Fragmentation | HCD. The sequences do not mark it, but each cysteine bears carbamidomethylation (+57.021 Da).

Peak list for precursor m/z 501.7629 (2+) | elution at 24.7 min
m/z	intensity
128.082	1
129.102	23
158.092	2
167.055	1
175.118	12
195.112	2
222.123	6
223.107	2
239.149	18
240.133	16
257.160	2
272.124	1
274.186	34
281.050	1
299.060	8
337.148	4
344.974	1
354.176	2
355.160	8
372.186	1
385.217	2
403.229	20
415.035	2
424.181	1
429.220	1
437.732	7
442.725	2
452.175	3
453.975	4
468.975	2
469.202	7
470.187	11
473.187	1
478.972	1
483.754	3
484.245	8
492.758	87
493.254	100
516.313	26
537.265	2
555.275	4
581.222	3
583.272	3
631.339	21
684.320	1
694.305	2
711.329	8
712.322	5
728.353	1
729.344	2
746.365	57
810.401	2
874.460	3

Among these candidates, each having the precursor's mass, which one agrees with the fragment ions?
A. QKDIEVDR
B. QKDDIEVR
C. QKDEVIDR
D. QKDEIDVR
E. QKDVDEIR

Answer B: QKDDIEVR.

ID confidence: secure
Ion assignments: 158.092: y1-NH3 | 175.118: y1 | 239.149: b2-H2O | 240.133: b2-NH3 | 257.160: b2 | 274.186: y2 | 354.176: b3-H2O | 355.160: b3-NH3 | 372.186: b3 | 385.217: y3-H2O | 403.229: y3 | 429.220: y7-NH3++ | 437.732: y7++ | 469.202: b4-H2O | 470.187: b4-NH3 | 473.187: int. DDIE | 492.758: p-H2O++ | 493.254: p-NH3++ | 516.313: y4 | 583.272: b5-NH3 | 631.339: y5 | 711.329: b6-H2O | 728.353: y6-H2O | 729.344: b6 | 746.365: y6 | 810.401: b7-H2O | 874.460: y7